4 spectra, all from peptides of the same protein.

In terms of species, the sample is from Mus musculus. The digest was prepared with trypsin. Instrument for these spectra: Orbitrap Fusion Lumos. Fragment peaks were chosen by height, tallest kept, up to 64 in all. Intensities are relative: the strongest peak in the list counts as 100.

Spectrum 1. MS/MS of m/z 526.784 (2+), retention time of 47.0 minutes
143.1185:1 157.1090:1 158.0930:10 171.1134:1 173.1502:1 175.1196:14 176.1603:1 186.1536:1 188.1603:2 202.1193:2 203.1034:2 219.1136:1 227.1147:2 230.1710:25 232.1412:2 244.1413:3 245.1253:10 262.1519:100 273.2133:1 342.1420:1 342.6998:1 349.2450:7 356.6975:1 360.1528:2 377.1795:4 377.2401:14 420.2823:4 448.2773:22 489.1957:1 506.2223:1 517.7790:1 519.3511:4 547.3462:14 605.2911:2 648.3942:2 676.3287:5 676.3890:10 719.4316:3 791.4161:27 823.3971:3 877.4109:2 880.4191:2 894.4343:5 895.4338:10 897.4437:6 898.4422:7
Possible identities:
  [TMT6plex]-FAVEDSR 99%
Matched peaks:
143.1185: internal-AV-CO
157.1090: y1-H2O
158.0930: y1-NH3
171.1134: internal-AV
175.1196: y1
230.1710: tag ion
244.1413: y2-H2O
245.1253: y2-NH3
262.1519: y2
349.2450: a1
360.1528: y3-NH3
377.1795: y3
377.2401: b1
420.2823: a2
448.2773: b2
489.1957: y4-NH3
506.2223: y4
517.7790: parent-H2O++
519.3511: a3
547.3462: b3
605.2911: y5
648.3942: a4
676.3287: y6
676.3890: b4
791.4161: b5

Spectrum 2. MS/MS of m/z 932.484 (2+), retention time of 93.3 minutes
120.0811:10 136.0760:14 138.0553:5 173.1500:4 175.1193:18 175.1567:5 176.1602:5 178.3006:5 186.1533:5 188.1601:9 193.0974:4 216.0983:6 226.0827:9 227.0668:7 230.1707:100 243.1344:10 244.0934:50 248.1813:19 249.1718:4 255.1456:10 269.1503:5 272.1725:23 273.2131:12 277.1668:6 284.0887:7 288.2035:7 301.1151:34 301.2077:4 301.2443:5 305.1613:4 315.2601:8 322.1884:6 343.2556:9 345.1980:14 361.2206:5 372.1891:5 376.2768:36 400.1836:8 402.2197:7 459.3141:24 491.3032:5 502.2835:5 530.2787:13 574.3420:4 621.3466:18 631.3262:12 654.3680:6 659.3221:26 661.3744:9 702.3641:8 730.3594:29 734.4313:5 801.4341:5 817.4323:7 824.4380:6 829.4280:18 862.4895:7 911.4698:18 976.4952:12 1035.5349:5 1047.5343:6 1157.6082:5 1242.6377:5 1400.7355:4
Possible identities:
  [TMT6plex]-DGQEAVFAYYDK[TMT6plex] 99%
Matched peaks:
120.0811: Imm-F
136.0760: Imm-Y
230.1707: tag ion
345.1980: b1
376.2768: y1
402.2197: b2
491.3032: y2
502.2835: a3
530.2787: b3
631.3262: a4
654.3680: y3
659.3221: b4
702.3641: a5
730.3594: b5
801.4341: a6
817.4323: y4
829.4280: b6
976.4952: b7
1035.5349: y6
1047.5343: b8
Apparently also in the isolation window: [TMT6plex]-LYDLAGPSSIESEPR [z=2] - y1 175.1193, y2 272.1725, b3 621.3466, b4 734.4313, b6 862.4895, y12 1242.6377

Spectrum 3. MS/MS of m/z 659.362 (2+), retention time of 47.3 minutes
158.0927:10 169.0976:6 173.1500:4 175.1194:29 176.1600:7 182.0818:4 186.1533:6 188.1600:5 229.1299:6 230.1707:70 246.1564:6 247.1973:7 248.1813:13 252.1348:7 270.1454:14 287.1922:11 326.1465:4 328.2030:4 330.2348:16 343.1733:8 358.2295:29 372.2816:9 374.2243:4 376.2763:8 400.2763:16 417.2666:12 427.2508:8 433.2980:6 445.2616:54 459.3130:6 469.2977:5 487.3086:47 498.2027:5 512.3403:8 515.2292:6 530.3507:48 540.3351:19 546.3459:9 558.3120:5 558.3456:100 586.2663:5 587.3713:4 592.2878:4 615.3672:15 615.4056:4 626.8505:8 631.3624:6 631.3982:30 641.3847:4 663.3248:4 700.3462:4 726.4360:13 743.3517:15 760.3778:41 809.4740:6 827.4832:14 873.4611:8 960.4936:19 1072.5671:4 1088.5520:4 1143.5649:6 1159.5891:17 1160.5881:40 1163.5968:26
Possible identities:
  [TMT6plex]-QSIPATMNAR 99%
Matched peaks:
158.0927: y1-NH3
169.0976: internal-PA
175.1194: y1
229.1299: y2-NH3
230.1707: tag ion
246.1564: y2
252.1348: internal-PAT-H2O
270.1454: internal-PAT
330.2348: a1
343.1733: y3-NH3
358.2295: b1
417.2666: a2
427.2508: b2-H2O
445.2616: b2
515.2292: internal-PATMN
530.3507: a3
540.3351: b3-H2O
558.3456: b3
586.2663: internal-PATMNA
592.2878: y5
663.3248: y6
726.4360: b5
743.3517: y7-NH3
760.3778: y7
809.4740: b6-H2O
827.4832: b6
873.4611: y8
960.4936: y9
1072.5671: b8

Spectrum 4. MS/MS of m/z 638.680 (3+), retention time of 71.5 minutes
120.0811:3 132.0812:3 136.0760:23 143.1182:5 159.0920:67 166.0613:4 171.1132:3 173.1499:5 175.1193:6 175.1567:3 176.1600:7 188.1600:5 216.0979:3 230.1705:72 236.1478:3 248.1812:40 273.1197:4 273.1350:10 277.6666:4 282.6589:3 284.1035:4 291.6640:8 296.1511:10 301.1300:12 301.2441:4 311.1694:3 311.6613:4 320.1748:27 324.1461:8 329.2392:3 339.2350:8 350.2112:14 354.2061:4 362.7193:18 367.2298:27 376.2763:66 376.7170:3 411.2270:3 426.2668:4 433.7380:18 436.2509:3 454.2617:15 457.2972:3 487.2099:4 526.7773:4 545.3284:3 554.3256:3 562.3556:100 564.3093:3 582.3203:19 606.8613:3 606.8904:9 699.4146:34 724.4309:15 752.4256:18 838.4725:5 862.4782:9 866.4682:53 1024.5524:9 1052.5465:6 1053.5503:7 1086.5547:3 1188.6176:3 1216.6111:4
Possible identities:
  [TMT6plex]-HSQGINWYHWK[TMT6plex] 99%
Matched peaks:
136.0760: Imm-Y
143.1182: internal-GI-CO
159.0920: Imm-W
171.1132: internal-GI
216.0979: internal-SQ
230.1705: tag ion
273.1197: internal-SQG
273.1350: internal-NW-CO
282.6589: b3-H2O++
291.6640: b3++
296.1511: internal-HW-CO
301.1300: internal-NW
311.1694: b4-H2O++
311.6613: b4-NH3++
320.1748: b4++
324.1461: internal-HW
339.2350: a1
350.2112: y3++
367.2298: b1
376.2763: y1
376.7170: b5++
426.2668: a2
433.7380: b6++
436.2509: b2-H2O
454.2617: b2
487.2099: internal-WYH
526.7773: b7++
545.3284: y2-NH3
554.3256: a3
562.3556: y2
564.3093: b3-H2O
582.3203: b3
699.4146: y3
724.4309: a5
752.4256: b5
838.4725: a6
862.4782: y4
866.4682: b6
1024.5524: a7
1052.5465: b7
1053.5503: b7 isotope

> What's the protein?
Tenascin-R (Tnr, Q8BYI9).

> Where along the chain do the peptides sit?
QSIPATMNAR (674-683), DGQEAVFAYYDK (1232-1243), FAVEDSR (1244-1250), HSQGINWYHWK (1317-1327).

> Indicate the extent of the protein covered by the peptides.
40/1358 residues (3%).